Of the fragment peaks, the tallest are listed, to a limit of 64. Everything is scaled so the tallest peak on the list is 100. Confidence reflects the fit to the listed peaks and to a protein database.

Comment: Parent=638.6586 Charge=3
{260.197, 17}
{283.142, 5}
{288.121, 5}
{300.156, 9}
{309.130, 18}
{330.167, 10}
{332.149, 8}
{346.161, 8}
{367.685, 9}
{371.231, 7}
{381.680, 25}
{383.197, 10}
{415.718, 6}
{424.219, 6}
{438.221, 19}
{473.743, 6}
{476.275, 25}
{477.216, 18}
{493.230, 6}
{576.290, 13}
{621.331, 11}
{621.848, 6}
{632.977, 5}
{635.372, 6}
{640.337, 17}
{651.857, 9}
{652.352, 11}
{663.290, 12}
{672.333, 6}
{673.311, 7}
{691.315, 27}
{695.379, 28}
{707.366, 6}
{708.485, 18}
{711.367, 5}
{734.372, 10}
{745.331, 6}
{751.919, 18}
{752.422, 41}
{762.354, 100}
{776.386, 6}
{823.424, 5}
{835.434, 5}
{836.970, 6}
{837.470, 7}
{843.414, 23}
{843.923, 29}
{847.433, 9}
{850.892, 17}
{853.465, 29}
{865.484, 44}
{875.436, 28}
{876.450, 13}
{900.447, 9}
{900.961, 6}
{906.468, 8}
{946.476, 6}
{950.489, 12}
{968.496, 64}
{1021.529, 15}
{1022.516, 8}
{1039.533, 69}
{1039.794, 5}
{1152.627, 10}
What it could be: {"GHNPAVDALADTLYSELK": "99%"}
Molecular formula: C84H132N22O29
Mass error: +0.5 ppm
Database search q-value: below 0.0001
Protein: DUF676 domain-containing protein (MXAN_6207, Q1CZ35)
Protein positions: 180-197
Residues the ladder does not order: G1-N3, P4-A5, L13-Y14, S15-E16, L17-K18
Peak annotations: {"y2+": 260.197, "NPA internal": 283.142, "ADT internal": 288.121, "DAL internal": 300.156, "b3+": 309.130, "DTL internal": 330.167, "b7++": 346.161, "y3-H2O+": 371.231, "b8++": 381.680, "b9++": 438.221, "b10++": 473.743, "y4+": 476.275, "b5+": 477.216, "DTLY internal": 493.230, "b6+": 576.290, "y5-H2O+": 621.331, "precursor-NH3+++": 632.977, "b7-H2O+": 673.311, "b7+": 691.315, "b8-NH3+": 745.331, "y6+": 752.422, "b8+": 762.354, "y7+": 853.465, "b9+": 875.436, "b10+": 946.476, "y8-H2O+": 950.489, "y8+": 968.496, "y9-H2O+": 1021.529, "y9-NH3+": 1022.516, "y9+": 1039.533, "y10+": 1152.627}

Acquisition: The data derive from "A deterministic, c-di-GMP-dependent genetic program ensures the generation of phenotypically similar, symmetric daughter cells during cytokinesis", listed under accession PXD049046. The sample material stems from Myxococcus xanthus. Conditions of this sample: material: cells; treatment: biotin 100 µM and cephalexin 35 µg/ml; time: 4 h; medium: 1% CTT liquid medium; extract: streptavidin enrichment of biotinylated proteins, on-bead tryptic digest. The protein sample was treated with trypsin for digestion. Instrument = Orbitrap Exploris 480; fragmentation = HCD.